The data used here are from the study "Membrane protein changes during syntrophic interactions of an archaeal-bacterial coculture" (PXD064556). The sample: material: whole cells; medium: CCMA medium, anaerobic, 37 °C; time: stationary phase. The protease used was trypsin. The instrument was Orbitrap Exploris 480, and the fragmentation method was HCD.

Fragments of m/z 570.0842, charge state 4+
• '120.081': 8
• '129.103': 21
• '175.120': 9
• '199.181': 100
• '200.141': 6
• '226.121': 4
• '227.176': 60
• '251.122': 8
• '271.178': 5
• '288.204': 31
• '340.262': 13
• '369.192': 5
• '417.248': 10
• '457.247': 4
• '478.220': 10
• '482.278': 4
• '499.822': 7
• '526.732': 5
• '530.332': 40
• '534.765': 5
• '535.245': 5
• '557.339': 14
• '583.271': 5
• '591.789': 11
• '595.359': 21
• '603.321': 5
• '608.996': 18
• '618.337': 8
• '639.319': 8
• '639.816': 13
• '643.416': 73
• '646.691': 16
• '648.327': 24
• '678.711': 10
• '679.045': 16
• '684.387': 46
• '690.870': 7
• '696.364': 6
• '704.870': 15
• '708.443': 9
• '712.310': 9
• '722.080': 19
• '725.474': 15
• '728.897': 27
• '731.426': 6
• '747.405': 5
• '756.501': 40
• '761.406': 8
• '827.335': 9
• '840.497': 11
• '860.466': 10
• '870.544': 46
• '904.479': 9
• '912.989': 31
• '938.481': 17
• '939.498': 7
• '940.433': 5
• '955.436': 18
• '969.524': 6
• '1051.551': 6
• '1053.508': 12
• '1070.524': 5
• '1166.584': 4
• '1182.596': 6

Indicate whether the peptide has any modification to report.
No modification to report.

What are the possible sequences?
ILLLPRDPMDDKNILLEIR [0.99]

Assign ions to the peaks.
175.120 [y1], 199.181 [a2], 227.176 [b2], 271.178 [y2-NH3], 288.204 [y2], 340.262 [b3], 369.192 [PRD internal], 417.248 [y3], 482.278 [LPRD internal], 499.822 [y8++], 530.332 [y4], 557.339 [y9++], 608.996 [y15+++], 643.416 [y5], 646.691 [y16+++], 684.387 [y17+++], 712.310 [PRDPMD internal], 722.080 [y18+++], 728.897 [y12++], 756.501 [y6], 761.406 [b13++], 870.544 [y7], 904.479 [y15-NH3++], 912.989 [y15++], 969.524 [y16++]